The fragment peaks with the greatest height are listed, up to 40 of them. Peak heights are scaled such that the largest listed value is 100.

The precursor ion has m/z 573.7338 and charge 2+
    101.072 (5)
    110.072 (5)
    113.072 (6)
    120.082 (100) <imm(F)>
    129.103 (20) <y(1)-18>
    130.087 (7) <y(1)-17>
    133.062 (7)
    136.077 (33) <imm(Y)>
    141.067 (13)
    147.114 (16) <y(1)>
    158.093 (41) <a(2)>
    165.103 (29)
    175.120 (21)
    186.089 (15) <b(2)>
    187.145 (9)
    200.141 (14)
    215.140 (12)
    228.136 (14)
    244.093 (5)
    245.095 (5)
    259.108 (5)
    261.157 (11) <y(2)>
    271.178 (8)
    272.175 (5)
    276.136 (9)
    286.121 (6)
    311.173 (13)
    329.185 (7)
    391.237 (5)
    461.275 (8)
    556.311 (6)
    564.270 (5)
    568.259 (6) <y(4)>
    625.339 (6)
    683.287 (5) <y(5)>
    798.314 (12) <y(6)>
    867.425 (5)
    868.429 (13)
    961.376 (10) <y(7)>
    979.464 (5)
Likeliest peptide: NAYDDC[+57.0215]FNK (prob. 0.99)
Calculated monoisotopic mass: 1145.4448 Da
Error: +7.2 ppm
Source protein: Mitochondrial distribution and morphology protein 35 (CAALFM_C401140CA, Q5AMH0)
Position in protein: 109-117
Organism: Candida albicans
Observed mass: 1145.453 Da
Stretches of unproven order: N1-A2, C6-F7

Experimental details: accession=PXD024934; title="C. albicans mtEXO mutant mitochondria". The specimen is from Candida albicans. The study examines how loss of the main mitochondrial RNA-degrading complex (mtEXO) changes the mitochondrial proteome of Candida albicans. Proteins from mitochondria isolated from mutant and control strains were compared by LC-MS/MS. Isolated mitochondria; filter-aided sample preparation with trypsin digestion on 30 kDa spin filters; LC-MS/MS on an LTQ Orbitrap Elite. The sample: material: isolated mitochondria; extract: FASP trypsin digest. The peptides come from proteins digested with trypsin. These are HCD spectra acquired on LTQ Orbitrap Elite.